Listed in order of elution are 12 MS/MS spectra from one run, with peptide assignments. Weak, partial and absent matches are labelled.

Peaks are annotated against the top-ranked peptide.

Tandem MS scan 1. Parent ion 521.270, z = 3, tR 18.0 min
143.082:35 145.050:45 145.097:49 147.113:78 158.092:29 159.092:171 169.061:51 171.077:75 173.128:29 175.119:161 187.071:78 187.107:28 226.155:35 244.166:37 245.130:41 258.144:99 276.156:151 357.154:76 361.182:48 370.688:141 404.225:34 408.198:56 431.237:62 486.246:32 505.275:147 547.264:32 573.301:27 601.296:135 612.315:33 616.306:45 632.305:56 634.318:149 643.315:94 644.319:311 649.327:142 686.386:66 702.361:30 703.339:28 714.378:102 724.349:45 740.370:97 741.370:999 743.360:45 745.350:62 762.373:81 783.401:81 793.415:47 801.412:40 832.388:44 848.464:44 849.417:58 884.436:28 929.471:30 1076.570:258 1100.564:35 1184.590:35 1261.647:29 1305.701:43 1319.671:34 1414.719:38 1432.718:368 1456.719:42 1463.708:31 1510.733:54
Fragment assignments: nothing assigned
Possible identities: none found

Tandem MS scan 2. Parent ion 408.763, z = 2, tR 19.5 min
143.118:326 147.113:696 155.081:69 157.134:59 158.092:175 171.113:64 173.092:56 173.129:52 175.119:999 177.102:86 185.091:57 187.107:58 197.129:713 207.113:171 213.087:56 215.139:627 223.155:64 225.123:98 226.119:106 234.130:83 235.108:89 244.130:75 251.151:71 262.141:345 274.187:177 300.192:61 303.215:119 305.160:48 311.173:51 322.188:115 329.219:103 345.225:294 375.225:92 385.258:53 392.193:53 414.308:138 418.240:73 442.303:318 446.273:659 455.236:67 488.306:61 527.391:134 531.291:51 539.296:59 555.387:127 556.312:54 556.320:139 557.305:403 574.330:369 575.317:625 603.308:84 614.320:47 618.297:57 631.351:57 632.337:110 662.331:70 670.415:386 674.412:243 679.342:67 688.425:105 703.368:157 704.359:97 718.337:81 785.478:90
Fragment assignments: 147.113 = y1 +K | 262.141 = y2 +D | 375.225 = y3 +L | 488.306 = y4 +L | 674.412 = y6 +SV | 329.219 = b3 +K[Methyl]SV | 442.303 = b4 +L | 555.387 = b5 +L | 670.415 = b6 +D | 244.130 = y2-18 | 414.308 = a4 | 527.391 = a5 | 300.192 = internal-SVL
Possible identities:
  K[Methyl]SVLLDK, 90%
Elemental formula: C37H69N9O11; Backbone bonds with an ion: 5 of 6; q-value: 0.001; From protein: Collagen alpha-3(VI) chain (COL6A3, P12111); Organism: Homo sapiens

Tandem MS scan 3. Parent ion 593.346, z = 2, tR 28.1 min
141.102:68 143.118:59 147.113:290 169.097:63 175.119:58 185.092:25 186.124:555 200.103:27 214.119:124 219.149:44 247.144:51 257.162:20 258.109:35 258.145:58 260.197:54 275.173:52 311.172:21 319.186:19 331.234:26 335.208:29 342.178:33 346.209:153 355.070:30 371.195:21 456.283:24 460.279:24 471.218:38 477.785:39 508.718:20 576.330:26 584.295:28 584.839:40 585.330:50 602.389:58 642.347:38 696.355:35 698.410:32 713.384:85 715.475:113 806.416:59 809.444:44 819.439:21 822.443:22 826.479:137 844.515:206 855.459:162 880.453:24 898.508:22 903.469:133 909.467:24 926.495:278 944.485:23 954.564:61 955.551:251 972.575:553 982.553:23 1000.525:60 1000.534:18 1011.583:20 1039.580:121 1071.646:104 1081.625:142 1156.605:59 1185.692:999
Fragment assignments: 147.113 = y1 +K | 260.197 = y2 +I | 331.234 = y3 +A | 460.279 = y4 +E | 602.389 = y5 +K[Methyl] | 715.475 = y6 +L | 844.515 = y7 +E | 972.575 = y8 +Q | 1071.646 = y9 +V | 214.119 = b2 +NV | 342.178 = b3 +Q | 471.218 = b4 +E | 855.459 = b7 +LK[Methyl]E | 926.495 = b8 +A | 1039.580 = b9 +I | 954.564 = y8-18 | 955.551 = y8-17 | 477.785 = y8-18^2 | 909.467 = b8-17 | 186.124 = a2 | 1011.583 = a9 | 584.839 = precursor-17^2 | 1185.692 = precursor | 258.109 = internal-QE | 371.195 = internal-QEL | 456.283 = internal-LK[Methyl]EA
Possible identities:
  NVQELK[Methyl]EAIK, 85%
  NVQELKE[Methyl]AIK, 5%
Too few site-determining ions to place the modification firmly.
Elemental formula: C52H92N14O17; Backbone bonds with an ion: 9 of 9; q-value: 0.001; From protein: Collagen alpha-1(VI) chain (COL6A1, P12109); Organism: Homo sapiens

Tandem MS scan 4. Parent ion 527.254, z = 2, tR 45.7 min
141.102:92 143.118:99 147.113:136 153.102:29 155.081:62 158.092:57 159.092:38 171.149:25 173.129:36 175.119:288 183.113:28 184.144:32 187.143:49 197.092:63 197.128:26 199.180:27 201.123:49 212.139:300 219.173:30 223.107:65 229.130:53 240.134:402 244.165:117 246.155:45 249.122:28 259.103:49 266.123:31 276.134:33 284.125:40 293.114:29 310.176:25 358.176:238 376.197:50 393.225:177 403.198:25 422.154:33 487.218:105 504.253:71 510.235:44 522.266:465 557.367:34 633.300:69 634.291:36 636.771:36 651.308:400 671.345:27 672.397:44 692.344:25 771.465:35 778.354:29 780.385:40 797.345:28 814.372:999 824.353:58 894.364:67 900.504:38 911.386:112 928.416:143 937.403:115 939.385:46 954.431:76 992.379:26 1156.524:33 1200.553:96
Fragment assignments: 175.119 = y1 +R | 246.155 = y2 +A | 393.225 = y3 +F | 522.266 = y4 +E | 651.308 = y5 +E | 814.372 = y6 +Y | 928.416 = y7 +N | 240.134 = b2 +[Delta:H(2)C(2)]-VN | 403.198 = b3 +Y | 158.092 = y1-17 | 229.130 = y2-17 | 376.197 = y3-17 | 504.253 = y4-18 | 633.300 = y5-18 | 797.345 = y6-17 | 911.386 = y7-17 | 223.107 = b2-17 | 212.139 = a2 | 293.114 = internal-YE | 422.154 = internal-YEE
Possible identities:
  [Delta:H(2)C(2)]-VNYEEFAR, 80%
  something else, 20%

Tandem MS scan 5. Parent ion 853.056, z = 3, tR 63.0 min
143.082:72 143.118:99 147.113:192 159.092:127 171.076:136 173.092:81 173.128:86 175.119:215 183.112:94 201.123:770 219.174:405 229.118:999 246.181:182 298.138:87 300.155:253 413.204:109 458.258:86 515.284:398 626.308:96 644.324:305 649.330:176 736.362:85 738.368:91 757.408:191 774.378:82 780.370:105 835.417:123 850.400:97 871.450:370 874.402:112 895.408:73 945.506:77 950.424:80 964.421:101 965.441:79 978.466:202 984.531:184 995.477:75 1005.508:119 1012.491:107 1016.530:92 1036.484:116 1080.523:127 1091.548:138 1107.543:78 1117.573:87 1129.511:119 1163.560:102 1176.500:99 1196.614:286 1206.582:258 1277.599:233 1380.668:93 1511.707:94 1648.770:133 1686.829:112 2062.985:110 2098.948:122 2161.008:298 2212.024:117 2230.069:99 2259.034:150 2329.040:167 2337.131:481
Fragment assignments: 147.113 = y1 +K | 246.181 = y2 +V | 458.258 = y4 +PD | 515.284 = y5 +G | 644.324 = y6 +E | 757.408 = y7 +I | 871.450 = y8 +N | 984.531 = y9 +I | 1196.614 = y11 +PD | 1129.511 = y20^2 | 2329.040 = y21 +A | 229.118 = b2 +VE | 300.155 = b3 +A | 626.308 = y6-18 | 1380.668 = y13-98 | 1511.707 = y14-98 | 1648.770 = y15-98 | 2062.985 = y19-98 | 1080.523 = y20-98^2 | 201.123 = a2 | 298.138 = internal-EAP | 413.204 = internal-PSLD | 649.330 = internal-PSLDVH
Possible identities:
  VEAPSLDVHMDS[Phospho]PDINIEGPDVK, 95%
Elemental formula: C106H170N27O42PS; Backbone bonds with an ion: 11 of 22; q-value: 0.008; From protein: Neuroblast differentiation-associated protein AHNAK (AHNAK, Q09666); Organism: Homo sapiens

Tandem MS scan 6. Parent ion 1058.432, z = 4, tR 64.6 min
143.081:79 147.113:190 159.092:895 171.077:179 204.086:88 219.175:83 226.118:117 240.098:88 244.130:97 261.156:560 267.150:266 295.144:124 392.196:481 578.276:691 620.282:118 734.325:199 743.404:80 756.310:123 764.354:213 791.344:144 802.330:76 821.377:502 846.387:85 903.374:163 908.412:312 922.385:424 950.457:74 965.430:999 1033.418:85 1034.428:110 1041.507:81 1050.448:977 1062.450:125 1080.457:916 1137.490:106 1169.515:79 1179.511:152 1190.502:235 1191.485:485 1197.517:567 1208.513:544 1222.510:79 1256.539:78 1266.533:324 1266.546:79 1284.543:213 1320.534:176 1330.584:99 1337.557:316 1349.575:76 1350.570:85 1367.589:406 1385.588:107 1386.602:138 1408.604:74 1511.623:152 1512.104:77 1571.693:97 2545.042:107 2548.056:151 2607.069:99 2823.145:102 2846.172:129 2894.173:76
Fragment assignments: 147.113 = y1 +K | 261.156 = y2 +N | 392.196 = y3 +M | 578.276 = y4 +W | 764.354 = y5 +W | 821.377 = y6 +G | 908.412 = y7 +S | 965.430 = y8 +G | 1080.457 = y9 +D | 1208.513 = y10 +Q | 1337.557 = y11 +E | 1408.604 = y12 +A | 756.310 = y13^2 +C | 2545.042 = y22 | 295.144 = b2 +FF | 620.282 = b5 +TSH | 734.325 = b6 +N | 791.344 = b7 +G | 922.385 = b8 +M | 1050.448 = b9 +Q | 1197.517 = b10 +F | 1284.543 = b11 +S | 1385.588 = b12 +T | 2823.145 = b24 | 2894.173 = b25 +A | 1512.104 = b26^2 +E | 244.130 = y2-17 | 1062.450 = y9-18 | 1190.502 = y10-18 | 1191.485 = y10-17 | 1320.534 = y11-17 | 1033.418 = b9-17 | 1179.511 = b10-18 | 1266.533 = b11-18 | 1367.589 = b12-18 | 267.150 = a2 | 1169.515 = a10 | 159.092 = imm(W) | 1034.428 = b9-17+i | 1386.602 = b12+i
Possible identities:
  FFTSHNGMQFSTWDNDNDKFEGNCAEQDGSGWWMNK, 99%
Elemental formula: C184H248N50O61S3; Backbone bonds with an ion: 23 of 35; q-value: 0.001; From protein: Fibrinogen gamma chain (FGG, P02679); Organism: Homo sapiens

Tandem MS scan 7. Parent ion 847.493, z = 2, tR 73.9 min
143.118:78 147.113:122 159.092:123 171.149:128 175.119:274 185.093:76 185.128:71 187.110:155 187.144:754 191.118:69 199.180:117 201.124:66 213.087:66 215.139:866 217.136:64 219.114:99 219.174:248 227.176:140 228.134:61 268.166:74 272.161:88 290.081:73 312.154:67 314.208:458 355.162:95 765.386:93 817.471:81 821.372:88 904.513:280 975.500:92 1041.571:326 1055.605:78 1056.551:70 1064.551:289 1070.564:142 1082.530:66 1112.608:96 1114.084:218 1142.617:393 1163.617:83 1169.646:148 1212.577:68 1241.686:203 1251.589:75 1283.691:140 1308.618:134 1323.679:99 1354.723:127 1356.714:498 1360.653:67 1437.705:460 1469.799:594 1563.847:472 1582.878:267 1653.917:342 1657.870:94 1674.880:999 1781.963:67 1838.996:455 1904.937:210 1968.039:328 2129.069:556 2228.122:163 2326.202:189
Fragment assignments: 175.119 = y1 +R | 1055.605 = y9 | 1169.646 = y11 +GG | 1283.691 = y12 +N | 1354.723 = y13 +A | 227.176 = b2 +II | 199.180 = a2
Possible identities:
  IILANGGPQALVQIMR, 90%
Elemental formula: C75H132N22O20S; Backbone bonds with an ion: 6 of 15; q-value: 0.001; From protein: Junction plakoglobin (JUP, P14923); Organism: Homo sapiens; Peptide ends: one end was not made by the enzyme

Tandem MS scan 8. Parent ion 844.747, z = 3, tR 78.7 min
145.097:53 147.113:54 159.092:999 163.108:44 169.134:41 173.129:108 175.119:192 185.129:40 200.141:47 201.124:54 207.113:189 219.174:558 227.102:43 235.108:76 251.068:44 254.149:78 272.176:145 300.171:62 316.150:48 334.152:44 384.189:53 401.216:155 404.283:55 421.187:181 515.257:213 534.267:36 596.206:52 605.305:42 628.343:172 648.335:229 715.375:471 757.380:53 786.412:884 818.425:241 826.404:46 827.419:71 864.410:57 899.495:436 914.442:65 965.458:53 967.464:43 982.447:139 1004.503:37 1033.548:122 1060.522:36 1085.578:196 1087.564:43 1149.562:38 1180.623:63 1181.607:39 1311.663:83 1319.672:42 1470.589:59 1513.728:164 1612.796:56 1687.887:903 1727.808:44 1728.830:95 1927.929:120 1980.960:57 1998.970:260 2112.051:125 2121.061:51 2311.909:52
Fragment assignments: 147.113 = y1 +K | 818.425 = y7 | 1033.548 = y9 +SK | 1180.623 = y10 +F | 1311.663 = y11 +M | 1513.728 = y13 +SD | 1612.796 = y14 +V | 1727.808 = y15 +D | 864.410 = y15^2 | 1927.929 = y17 +TV | 1998.970 = y18 +A | 2112.051 = y19 +L | 1149.562 = y20^2 +W | 235.108 = b2 +SF | 421.187 = b3 +W | 534.267 = b4 +L | 605.305 = b5 +A | 914.442 = b16^2 | 1980.960 = y18-18 | 207.113 = a2 | 316.150 = internal-TVD | 159.092 = imm(W)
Possible identities:
  SFWLATVDVSDMFSKP[Oxidation]QSETLK, 90%
Elemental formula: C114H174N26O37S; Backbone bonds with an ion: 13 of 21; From protein: Collagen alpha-5(IV) chain (COL4A5, P29400); Organism: Homo sapiens; Peptide ends: one end was not made by the enzyme

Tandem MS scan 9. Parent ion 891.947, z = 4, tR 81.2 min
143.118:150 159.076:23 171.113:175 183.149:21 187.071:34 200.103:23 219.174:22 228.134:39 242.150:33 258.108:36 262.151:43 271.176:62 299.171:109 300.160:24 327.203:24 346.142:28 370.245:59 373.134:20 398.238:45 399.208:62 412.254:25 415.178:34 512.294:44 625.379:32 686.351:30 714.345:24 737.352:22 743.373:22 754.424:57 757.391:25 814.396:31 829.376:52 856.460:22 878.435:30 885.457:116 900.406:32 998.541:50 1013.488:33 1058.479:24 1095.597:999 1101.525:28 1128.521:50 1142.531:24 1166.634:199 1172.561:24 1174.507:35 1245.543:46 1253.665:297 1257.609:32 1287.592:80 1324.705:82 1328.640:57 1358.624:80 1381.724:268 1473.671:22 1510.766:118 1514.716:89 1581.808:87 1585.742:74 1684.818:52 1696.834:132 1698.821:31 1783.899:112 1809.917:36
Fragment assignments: 262.151 = y2 +SR | 399.208 = y3 +H | 512.294 = y4 +L | 625.379 = y5 +L | 754.424 = y6 +E | 885.457 = y7 +M | 998.541 = y8 +L | 1095.597 = y9 +P | 1166.634 = y10 +A | 1253.665 = y11 +S | 1324.705 = y12 +A | 1381.724 = y13 +G | 1510.766 = y14 +E | 1581.808 = y15 +A | 1696.834 = y16 +D | 1809.917 = y17 +I | 171.113 = b2 +VA | 242.150 = b3 +A | 299.171 = b4 +G | 398.238 = b5 +V | 743.373 = b8 +LCE | 856.460 = b9 +L | 1684.818 = b17 | 878.435 = b18^2 +A | 143.118 = a2 | 271.176 = a4 | 370.245 = a5 | 159.076 = internal-AS | 187.071 = internal-AD | 200.103 = internal-AQ | 228.134 = internal-AGV | 258.108 = internal-AAD | 346.142 = internal-LCE | 373.134 = internal-DAEG
Possible identities:
  VAAGVLCELAQDKEAADAIDAEGASAPLMELLHSR, 99%
Elemental formula: C151H250N42O53S2; Backbone bonds with an ion: 23 of 34; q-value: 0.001; From protein: Junction plakoglobin (JUP, P14923); Organism: Homo sapiens

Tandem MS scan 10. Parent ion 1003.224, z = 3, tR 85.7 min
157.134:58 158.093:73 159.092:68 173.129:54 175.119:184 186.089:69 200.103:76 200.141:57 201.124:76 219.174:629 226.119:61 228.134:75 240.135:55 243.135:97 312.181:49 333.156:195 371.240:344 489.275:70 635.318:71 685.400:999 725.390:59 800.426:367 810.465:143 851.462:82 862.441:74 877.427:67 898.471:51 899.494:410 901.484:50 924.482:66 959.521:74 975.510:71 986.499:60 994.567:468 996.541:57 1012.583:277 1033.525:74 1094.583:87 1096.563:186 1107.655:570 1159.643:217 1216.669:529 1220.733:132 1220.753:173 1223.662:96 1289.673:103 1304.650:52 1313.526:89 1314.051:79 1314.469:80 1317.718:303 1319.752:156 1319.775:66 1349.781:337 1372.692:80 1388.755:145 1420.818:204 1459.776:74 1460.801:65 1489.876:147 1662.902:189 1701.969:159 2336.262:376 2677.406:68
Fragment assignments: 175.119 = y1 +R | 489.275 = y4 +SNL | 685.400 = y6 +PV | 800.426 = y7 +D | 899.494 = y8 +V | 1012.583 = y9 +I | 1159.643 = y10 +F | 1216.669 = y11 +G | 1317.718 = y12 +T | 1388.755 = y13 +A | 994.567 = b10 | 1107.655 = b11 +L | 1220.733 = b12 +L | 1349.781 = b13 +E | 1420.818 = b14 +A | 810.465 = b16^2 +QA | 158.093 = y1-17 | 200.103 = internal-AQ | 200.141 = internal-NL-28 | 228.134 = internal-NL | 243.135 = internal-LE
Possible identities:
  GLVRPGTALELLEAQAATGFIVDPVSNLR, 99%
Elemental formula: C134H223N37O41; Backbone bonds with an ion: 15 of 28; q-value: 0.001; From protein: Desmoplakin (DSP, P15924); Organism: Homo sapiens; Peptide ends: one end was not made by the enzyme

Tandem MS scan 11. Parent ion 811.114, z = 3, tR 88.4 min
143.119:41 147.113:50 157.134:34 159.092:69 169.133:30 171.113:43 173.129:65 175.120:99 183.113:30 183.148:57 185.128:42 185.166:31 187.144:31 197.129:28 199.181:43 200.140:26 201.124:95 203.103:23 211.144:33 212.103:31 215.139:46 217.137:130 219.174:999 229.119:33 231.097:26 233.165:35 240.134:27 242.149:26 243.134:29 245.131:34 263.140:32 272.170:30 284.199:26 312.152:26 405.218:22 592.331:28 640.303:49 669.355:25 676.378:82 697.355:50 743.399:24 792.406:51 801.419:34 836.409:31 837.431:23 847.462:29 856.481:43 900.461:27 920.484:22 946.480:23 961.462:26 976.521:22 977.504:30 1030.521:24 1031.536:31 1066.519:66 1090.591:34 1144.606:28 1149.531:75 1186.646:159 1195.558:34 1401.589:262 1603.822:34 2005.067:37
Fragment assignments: 175.120 = y1 +R | 847.462 = y7 | 976.521 = y8 +E | 1186.646 = y10 +PL | 856.481 = y15^2 | 201.124 = b2 +LS | 792.406 = b14^2 | 183.113 = b2-18 | 312.152 = b3-18 | 173.129 = a2
Possible identities:
  LSEIM[Oxidation]EKGQLVPLETVLDMLR selected as M+1, 50%
  TLKAHGFEEIRATFLQTDLLK, 10%
  something else, 40%
More than one sequence is compatible with the scan.

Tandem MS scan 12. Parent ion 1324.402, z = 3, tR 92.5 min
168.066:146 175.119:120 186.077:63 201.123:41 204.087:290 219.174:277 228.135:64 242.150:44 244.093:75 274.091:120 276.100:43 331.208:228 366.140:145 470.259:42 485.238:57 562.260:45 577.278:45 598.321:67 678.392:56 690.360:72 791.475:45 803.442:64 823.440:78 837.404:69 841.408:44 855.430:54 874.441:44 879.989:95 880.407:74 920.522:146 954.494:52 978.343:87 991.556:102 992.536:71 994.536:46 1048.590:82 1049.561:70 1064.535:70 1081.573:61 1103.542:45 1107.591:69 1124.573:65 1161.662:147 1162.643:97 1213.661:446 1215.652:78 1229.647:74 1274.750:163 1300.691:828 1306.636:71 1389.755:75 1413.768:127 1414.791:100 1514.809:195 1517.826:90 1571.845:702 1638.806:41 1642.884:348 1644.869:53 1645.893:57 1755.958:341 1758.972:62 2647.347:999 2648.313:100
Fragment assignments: 175.119 = y1 +R | 331.208 = y3 +GV | 577.278 = y5 +MD | 690.360 = y6 +L | 803.442 = y7 +L | 1213.661 = y11 | 1300.691 = y12 +S | 1413.768 = y13 +I | 1514.809 = y14 +T | 1571.845 = y15 +G | 1642.884 = y16 +A | 1755.958 = y17 +L | 1049.561 = y20^2 +DQV | 1162.643 = y22^2 +LL | 201.123 = b2 +VT | 678.392 = b6 | 791.475 = b7 +L | 920.522 = b8 +E | 991.556 = b9 +A | 1048.590 = b10 +G | 1161.662 = b11 +I | 1274.750 = b12 +I | 1389.755 = b13 +D | 1517.826 = b14 +Q | 1645.893 = b15 +Q | 823.440 = b15^2 | 1758.972 = b16 +L | 879.989 = b16^2 | 598.321 = y11-18^2 | 228.135 = internal-QV | 242.150 = internal-QL | 244.093 = internal-DQ | 470.259 = internal-IIDQ | 485.238 = internal-IDQQ
Possible identities:
  VTVHQLLEAGIIDQQLLDQVLAGTISPEALLLMDGVR selected as M+2, 99%
Elemental formula: C176H298N46O55S; Backbone bonds with an ion: 25 of 36; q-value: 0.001; From protein: Epiplakin (EPPK1, P58107); Organism: Homo sapiens

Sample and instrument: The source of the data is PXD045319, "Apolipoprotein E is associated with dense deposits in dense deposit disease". The specimen is from Homo sapiens. The sample: material: laser-microdissected glomeruli (FFPE kidney biopsy); clinical group: dense deposit disease. Proteins were digested with trypsin.